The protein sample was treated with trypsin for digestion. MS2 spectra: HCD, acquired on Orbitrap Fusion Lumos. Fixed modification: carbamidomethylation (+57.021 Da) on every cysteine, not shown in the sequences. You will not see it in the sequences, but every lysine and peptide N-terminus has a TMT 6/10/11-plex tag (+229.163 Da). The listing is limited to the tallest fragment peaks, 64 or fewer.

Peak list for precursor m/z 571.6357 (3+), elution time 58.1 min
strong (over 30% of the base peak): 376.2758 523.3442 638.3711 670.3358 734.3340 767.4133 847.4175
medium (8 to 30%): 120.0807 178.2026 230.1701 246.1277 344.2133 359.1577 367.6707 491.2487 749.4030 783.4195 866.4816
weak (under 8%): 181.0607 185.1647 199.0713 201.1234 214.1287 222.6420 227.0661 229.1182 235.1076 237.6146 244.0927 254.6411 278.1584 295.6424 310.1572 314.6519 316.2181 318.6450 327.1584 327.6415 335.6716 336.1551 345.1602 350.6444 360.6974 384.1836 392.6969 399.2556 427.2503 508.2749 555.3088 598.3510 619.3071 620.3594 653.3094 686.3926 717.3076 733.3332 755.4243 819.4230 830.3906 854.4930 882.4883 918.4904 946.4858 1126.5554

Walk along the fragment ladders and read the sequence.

Taking the precursor at m/z 571.6357 with its charge of 3+, we get a neutral mass of 1711.885 Da.

y series, C-terminal end first, starting from the mass of water plus a proton (19.018):
y1 376.2758: +357.2580 = K(+229.16)
y2 523.3442: +147.0684 = F
y3 638.3711: +115.0269 = D
y4 767.4133: +129.0422 = E
y5 866.4816: +99.0683 = V
MH+ minus the last y ion: 846.41 = an unresolved gap

The b ladder begins at 1.007 (a proton) and is read from the N-terminus:
b1 344.2133: +343.2060 = N with the terminal +229.16
b2 491.2487: +147.0354 = M(+15.99)
b3 619.3071: +128.0584 = Q
b4 734.3340: +115.0269 = D
b5 847.4175: +113.0835 = L/I
b6 946.4858: +99.0683 = V

matched_peptide = NM[+15.9949]QDLVEDFK; calculated_mass = 1711.886 Da. Caveat: nothing in these steps tells L from I.

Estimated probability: 0.99
What each peak is: {"immonium F": 120.08, "int(DL-CO)": 201.12, "int(DL)": 229.12, "whole tag": 230.17, "int(QD)": 244.09, "a1": 316.22, "b1": 344.21, "y1": 376.28, "b2-CH4SO": 427.25, "b2": 491.25, "y2": 523.34, "b3-CH4SO": 555.31, "b3": 619.31, "y3-H2O": 620.36, "y3": 638.37, "b4-CH4SO": 670.34, "b4-NH3": 717.31, "b4": 734.33, "y4-H2O": 749.40, "y4": 767.41, "b5-CH4SO": 783.42, "a5": 819.42, "b5-NH3": 830.39, "b5": 847.42, "y5": 866.48, "b6-CH4SO": 882.49, "a6": 918.49, "b6": 946.49, "b8-CH4SO": 1126.56}